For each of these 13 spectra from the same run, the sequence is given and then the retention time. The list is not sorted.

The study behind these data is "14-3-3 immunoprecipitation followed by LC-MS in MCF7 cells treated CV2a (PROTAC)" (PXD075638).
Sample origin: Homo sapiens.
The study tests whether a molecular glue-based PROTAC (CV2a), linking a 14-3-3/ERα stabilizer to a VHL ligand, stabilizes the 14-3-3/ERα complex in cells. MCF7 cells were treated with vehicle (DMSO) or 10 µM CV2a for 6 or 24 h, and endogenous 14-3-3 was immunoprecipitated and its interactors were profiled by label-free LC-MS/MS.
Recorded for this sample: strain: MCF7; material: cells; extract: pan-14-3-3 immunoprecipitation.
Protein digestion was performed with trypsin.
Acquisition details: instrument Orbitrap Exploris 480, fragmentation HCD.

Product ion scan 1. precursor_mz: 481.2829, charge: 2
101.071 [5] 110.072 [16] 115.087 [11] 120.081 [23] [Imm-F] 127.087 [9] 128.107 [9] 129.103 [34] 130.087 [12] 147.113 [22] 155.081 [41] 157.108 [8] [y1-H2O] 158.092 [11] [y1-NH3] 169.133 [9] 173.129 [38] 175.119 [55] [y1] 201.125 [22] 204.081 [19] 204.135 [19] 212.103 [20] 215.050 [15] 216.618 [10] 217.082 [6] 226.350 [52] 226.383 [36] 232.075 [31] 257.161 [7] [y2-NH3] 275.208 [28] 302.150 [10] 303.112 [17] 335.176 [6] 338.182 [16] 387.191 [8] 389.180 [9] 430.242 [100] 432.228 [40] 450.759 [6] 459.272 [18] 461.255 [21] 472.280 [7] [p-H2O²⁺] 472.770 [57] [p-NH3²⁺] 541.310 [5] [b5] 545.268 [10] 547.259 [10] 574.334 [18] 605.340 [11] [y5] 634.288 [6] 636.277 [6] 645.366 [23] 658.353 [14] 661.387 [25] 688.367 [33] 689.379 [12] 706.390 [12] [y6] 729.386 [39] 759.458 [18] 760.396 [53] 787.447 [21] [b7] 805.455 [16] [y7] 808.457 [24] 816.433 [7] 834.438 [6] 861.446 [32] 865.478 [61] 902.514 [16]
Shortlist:
  RVTPSFVR | very strong
Looks chimeric with: SLHVGSNNSDPMGK (3+, m/z 481.56): y1 147.113, b2 201.125, y2 204.135, y3 335.176, b3 338.182, y4 432.228, y5 547.259, y6 634.288
Retention time: 18.0 min

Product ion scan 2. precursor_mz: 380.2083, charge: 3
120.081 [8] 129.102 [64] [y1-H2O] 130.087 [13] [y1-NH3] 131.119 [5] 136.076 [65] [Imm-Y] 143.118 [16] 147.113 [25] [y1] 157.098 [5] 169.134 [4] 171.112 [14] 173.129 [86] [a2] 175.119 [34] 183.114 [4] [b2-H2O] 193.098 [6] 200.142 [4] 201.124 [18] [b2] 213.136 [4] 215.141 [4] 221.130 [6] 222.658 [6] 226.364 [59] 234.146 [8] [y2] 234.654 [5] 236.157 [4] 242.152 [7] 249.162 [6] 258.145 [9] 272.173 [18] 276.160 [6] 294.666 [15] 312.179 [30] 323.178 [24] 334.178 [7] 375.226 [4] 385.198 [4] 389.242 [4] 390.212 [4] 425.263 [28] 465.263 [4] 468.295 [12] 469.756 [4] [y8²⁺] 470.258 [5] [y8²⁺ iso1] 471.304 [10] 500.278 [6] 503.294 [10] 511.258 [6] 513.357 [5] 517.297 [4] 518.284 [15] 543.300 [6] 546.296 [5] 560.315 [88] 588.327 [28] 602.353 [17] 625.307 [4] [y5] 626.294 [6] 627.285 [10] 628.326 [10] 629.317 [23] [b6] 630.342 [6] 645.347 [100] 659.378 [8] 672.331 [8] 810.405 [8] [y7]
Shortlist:
  TVKGQDYLSK | very strong
Retention time: 13.9 min

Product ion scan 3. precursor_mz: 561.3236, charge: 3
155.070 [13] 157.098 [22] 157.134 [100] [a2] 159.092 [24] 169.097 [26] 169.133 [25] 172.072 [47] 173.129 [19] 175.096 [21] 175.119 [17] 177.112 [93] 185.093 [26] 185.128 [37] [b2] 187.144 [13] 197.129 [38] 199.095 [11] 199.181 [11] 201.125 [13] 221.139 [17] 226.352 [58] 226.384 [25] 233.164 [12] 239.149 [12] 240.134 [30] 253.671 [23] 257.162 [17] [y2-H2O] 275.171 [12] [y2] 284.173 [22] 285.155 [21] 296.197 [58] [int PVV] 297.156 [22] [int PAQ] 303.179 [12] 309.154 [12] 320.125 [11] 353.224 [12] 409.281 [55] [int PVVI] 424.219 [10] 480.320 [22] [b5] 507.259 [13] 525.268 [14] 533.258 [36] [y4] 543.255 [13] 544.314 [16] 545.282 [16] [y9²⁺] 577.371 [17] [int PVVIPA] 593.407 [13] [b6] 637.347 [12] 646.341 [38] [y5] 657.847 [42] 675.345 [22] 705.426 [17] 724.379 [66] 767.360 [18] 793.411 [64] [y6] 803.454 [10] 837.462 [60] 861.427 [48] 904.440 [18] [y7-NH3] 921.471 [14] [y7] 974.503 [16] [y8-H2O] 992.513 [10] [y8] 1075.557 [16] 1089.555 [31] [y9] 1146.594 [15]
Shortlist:
  LAPVVIPAQFLEEQK | very strong
Retention time: 72.7 min

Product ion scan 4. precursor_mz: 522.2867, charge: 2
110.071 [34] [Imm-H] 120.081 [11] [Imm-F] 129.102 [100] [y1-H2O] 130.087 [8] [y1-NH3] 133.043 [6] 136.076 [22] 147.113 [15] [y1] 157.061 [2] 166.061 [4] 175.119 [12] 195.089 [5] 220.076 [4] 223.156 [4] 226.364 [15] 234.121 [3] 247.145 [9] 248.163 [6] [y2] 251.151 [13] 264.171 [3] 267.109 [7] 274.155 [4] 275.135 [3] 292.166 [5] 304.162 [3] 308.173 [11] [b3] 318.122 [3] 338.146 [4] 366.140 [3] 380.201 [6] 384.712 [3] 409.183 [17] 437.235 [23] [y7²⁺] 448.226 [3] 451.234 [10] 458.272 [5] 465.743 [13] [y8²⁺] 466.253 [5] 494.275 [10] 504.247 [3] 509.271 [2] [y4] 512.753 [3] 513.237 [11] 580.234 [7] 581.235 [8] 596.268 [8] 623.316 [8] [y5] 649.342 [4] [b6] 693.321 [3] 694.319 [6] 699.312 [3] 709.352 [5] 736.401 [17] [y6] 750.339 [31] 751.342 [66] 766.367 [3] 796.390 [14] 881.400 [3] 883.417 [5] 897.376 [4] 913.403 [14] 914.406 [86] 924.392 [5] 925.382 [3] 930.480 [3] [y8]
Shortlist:
  LGHLNNFTK | very strong
Looks chimeric with: KYGLNMC(cam)R (2+, m/z 521.25): y1 175.119, b2 292.166, y4 580.234, y5 693.321, y6 750.339, y7 913.403
Retention time: 18.3 min

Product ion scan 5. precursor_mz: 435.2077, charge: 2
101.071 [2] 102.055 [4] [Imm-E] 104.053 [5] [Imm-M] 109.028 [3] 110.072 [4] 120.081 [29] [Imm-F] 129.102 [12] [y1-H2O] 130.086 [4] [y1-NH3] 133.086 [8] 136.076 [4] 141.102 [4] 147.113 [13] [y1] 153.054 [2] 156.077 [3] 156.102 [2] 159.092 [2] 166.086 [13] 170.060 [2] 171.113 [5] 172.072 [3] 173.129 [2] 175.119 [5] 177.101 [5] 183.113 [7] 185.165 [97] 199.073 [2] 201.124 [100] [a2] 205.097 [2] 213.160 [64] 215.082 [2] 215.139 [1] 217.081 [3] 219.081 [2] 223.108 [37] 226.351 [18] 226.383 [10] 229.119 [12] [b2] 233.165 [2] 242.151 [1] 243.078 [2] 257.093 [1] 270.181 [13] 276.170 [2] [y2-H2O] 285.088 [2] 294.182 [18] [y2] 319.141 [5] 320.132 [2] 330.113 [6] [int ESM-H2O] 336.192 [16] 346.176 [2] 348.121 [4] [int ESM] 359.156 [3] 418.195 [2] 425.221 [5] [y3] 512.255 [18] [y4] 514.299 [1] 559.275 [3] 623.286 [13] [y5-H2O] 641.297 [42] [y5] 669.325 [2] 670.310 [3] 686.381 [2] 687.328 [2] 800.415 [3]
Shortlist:
  DLESMFK | very strong
Retention time: 58.4 min

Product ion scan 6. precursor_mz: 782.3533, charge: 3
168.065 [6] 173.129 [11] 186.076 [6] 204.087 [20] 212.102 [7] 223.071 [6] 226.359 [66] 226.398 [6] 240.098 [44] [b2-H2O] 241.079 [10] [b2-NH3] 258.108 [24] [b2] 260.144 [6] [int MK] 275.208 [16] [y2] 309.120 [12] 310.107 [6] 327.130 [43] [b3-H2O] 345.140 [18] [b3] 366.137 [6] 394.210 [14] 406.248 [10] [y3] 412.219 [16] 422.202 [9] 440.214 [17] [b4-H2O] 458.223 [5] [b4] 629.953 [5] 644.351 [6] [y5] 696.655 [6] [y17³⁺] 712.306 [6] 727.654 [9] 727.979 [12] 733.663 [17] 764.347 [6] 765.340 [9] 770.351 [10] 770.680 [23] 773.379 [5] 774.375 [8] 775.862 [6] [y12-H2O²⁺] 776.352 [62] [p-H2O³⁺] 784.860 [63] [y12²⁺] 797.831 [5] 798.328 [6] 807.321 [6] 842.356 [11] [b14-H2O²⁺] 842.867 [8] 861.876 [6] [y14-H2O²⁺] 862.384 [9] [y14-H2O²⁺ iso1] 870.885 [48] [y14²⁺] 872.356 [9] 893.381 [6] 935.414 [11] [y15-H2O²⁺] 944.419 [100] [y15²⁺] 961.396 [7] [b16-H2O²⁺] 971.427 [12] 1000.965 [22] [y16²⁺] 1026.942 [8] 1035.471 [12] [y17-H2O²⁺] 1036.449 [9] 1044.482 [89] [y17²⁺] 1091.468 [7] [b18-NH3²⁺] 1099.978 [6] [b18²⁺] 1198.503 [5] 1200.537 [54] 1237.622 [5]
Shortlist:
  EQSIFGDHRDEEEETHMKK | very strong
Retention time: 17.5 min

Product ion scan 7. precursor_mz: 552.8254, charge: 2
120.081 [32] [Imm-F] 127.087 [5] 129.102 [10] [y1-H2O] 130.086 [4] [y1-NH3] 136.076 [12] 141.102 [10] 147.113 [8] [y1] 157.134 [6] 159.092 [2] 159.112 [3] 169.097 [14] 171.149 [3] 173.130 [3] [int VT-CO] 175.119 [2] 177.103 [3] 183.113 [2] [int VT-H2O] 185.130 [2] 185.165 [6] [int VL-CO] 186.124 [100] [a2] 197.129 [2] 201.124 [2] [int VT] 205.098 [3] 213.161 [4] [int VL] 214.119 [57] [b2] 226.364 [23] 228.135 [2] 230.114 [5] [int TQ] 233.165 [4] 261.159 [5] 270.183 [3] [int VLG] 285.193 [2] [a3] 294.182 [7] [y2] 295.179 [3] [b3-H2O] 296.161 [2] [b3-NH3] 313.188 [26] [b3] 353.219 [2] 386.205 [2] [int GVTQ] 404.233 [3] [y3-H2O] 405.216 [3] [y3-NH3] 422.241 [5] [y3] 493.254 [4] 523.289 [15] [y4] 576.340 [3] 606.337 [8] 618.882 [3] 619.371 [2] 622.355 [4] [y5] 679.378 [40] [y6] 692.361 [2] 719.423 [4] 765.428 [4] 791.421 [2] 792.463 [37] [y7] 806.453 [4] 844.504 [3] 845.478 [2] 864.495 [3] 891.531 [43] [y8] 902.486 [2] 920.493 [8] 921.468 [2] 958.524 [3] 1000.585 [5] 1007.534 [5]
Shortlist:
  NVVLGVTQFK | very strong
Retention time: 47.0 min

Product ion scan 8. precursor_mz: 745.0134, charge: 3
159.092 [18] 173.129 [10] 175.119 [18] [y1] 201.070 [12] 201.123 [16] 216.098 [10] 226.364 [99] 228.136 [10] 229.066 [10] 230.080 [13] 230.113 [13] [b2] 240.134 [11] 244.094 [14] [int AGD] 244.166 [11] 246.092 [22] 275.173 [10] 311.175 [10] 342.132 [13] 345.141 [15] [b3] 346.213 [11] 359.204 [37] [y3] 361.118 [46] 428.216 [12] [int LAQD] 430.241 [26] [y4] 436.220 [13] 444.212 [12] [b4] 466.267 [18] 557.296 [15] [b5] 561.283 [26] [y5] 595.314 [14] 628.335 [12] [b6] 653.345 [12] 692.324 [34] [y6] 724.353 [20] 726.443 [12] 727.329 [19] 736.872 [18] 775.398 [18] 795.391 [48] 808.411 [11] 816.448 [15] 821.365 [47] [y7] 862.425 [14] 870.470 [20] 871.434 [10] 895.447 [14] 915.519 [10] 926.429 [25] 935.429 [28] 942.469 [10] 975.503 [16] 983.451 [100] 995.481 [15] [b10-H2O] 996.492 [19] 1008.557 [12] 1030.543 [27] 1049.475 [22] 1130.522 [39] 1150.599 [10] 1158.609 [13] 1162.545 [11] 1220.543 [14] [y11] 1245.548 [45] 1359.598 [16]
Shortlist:
  TQDVLAQDAAGDNLEMMAPSR | very strong
Retention time: 59.9 min

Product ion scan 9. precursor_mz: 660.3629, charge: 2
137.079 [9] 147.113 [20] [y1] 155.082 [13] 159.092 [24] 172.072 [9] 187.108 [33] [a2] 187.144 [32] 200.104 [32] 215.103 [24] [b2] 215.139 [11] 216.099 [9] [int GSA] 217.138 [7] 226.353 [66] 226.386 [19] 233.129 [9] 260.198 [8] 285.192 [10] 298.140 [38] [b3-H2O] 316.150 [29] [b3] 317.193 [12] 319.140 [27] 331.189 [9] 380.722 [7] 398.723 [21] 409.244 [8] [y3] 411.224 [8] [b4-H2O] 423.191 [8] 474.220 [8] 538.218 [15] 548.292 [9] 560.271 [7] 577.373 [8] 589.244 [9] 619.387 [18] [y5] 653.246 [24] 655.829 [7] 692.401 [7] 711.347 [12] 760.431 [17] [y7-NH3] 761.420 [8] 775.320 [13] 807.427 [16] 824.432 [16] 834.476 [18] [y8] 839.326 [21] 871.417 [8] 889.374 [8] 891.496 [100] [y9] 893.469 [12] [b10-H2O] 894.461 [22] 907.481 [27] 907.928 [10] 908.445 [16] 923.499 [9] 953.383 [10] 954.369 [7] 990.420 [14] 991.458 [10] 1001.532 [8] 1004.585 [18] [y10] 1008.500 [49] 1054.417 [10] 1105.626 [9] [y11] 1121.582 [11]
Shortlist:
  DVTIGGSAPIYVK | very strong
Looks chimeric with: YPIEHGIITNWDDM(ox)EK (3+, m/z 659.64): y3 423.191, y4 538.218, y5 653.246, y6 839.326, b8 923.499, y8 1054.417
Retention time: 51.5 min

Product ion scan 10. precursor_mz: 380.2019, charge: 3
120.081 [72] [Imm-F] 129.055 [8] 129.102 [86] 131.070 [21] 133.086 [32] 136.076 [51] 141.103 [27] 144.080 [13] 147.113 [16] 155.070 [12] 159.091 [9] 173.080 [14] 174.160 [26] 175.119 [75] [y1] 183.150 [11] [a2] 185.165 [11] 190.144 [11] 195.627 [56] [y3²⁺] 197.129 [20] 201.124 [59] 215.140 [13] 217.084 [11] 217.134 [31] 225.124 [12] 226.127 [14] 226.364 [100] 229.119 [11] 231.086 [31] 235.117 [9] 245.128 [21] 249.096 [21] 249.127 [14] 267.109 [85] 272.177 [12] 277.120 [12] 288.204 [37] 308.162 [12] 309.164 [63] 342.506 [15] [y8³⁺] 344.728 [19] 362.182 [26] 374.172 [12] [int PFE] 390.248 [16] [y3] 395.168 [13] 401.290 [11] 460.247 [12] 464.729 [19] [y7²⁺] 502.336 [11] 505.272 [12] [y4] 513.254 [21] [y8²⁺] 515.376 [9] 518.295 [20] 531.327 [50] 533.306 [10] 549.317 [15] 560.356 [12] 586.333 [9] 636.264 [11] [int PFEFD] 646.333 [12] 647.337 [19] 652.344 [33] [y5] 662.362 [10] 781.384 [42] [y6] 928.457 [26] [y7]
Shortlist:
  LPFEFDSKR | very strong
Retention time: 38.6 min

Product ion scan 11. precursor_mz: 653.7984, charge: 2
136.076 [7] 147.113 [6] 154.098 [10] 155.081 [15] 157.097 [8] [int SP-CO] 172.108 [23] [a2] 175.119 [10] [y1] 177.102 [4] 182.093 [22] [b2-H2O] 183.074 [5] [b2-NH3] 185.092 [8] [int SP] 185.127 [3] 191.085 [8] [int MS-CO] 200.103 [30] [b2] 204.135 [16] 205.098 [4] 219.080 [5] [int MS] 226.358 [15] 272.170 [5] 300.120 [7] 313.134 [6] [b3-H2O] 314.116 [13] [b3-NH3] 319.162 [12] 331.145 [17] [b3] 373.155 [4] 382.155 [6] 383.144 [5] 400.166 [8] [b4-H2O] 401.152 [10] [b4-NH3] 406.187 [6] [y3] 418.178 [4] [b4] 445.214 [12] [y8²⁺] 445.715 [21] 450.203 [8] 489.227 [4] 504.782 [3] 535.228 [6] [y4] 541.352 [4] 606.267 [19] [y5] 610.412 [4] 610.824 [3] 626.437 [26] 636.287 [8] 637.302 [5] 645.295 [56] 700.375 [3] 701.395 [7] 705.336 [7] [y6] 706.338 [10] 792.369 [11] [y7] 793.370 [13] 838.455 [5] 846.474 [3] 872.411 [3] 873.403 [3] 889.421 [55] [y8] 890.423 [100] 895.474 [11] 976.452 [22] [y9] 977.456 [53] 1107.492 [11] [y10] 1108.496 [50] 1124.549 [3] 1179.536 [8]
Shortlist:
  QAMSPSVAEC(cam)AR | very strong
Retention time: 22.6 min

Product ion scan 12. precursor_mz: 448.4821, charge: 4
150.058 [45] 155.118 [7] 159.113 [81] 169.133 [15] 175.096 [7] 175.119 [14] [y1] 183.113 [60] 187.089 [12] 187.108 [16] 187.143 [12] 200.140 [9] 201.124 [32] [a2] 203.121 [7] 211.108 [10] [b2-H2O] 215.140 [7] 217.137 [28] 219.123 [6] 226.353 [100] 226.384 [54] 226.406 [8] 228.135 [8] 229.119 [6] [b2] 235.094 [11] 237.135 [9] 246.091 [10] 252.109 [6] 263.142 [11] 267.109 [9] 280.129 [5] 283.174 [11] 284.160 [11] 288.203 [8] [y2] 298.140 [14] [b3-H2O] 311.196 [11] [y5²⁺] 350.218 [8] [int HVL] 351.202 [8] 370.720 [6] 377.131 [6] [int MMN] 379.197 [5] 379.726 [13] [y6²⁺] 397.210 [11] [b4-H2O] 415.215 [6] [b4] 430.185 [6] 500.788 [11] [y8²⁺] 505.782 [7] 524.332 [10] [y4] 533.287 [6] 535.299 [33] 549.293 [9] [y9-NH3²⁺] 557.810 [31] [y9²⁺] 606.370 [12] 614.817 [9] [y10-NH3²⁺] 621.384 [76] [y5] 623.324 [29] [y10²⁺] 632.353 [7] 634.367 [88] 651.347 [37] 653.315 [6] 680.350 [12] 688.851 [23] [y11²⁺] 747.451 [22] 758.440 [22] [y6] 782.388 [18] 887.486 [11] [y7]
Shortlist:
  EVSVMMNLEHPHVLR | very strong
Retention time: 43.8 min

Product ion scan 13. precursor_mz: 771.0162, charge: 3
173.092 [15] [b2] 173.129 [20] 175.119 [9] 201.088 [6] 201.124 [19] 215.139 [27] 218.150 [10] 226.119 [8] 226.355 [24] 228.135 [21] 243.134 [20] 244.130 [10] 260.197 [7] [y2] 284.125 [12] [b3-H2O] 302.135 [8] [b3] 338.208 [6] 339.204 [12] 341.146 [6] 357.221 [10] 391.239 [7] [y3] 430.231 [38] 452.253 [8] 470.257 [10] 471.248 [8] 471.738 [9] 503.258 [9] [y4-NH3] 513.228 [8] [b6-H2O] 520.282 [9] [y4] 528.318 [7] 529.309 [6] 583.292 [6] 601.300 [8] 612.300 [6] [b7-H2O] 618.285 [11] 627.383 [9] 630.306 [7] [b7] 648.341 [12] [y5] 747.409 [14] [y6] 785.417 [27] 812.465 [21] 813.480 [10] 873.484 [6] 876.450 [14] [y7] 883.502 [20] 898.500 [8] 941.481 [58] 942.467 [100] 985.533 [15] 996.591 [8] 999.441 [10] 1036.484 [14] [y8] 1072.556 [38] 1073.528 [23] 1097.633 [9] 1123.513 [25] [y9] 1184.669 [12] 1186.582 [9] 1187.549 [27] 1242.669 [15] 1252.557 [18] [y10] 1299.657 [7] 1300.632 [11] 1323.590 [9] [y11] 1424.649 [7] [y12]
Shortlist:
  ATEASAVEQTAESC(cam)EVQEMLK | very strong
Retention time: 57.7 min